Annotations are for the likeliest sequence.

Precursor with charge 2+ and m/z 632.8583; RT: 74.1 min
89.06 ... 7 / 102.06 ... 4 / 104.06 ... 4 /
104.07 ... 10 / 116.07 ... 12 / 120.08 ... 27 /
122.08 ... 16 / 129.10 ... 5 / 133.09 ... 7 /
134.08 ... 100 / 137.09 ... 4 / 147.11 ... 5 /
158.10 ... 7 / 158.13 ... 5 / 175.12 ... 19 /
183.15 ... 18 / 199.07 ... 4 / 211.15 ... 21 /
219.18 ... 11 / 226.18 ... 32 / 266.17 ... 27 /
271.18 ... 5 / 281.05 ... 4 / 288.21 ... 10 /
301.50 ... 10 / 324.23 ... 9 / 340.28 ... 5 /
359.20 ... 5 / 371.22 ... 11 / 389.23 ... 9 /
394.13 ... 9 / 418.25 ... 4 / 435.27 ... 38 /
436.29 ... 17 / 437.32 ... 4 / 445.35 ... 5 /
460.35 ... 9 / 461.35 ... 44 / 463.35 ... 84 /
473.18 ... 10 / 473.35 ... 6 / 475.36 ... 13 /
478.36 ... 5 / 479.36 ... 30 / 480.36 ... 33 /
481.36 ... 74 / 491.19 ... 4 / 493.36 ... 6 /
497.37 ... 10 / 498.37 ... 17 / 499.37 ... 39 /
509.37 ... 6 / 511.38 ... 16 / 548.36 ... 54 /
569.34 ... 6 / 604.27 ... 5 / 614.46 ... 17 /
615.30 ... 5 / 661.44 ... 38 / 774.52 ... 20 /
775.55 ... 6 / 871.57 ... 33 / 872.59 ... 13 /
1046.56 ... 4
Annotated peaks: 175.12 y1 +R, 288.21 y2 +L, 435.27 y3 +F, 548.36 y4 +I, 661.44 y5 +I, 774.52 y6 +L, 871.57 y7 +P, 436.29 y7(2+), 281.05 b2 +EC[+47.9847], 394.13 b3 +L, 491.19 b4 +P, 604.27 b5 +L, 271.18 y2-NH3, 418.25 y3-NH3, 473.18 b4-H2O, 102.06 a1, 324.23 int(LPL), 120.08 F immonium
Top hit: EC[+47.9847]LPLIIFLR
Estimated probability: 90%
Modifications: trioxidation on C2; Chemical formula: C58H97N13O16S; Calculated monoisotopic mass: 1263.6897 Da; Precursor error: +9.8 ppm; Bonds covered: 8 of 9; From protein: Small ribosomal subunit protein eS4, X isoform (RPS4X, P62701); Location: 40-49; Order taken from the database: E1-C2

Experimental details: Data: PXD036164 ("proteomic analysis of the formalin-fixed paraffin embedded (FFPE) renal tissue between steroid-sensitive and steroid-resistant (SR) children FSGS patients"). Organism: Homo sapiens. Experimental condition: material: kidney biopsy, formalin-fixed paraffin-embedded; clinical group: focal segmental glomerulosclerosis (children). Protease: trypsin. These are HCD spectra acquired on Q Exactive HF.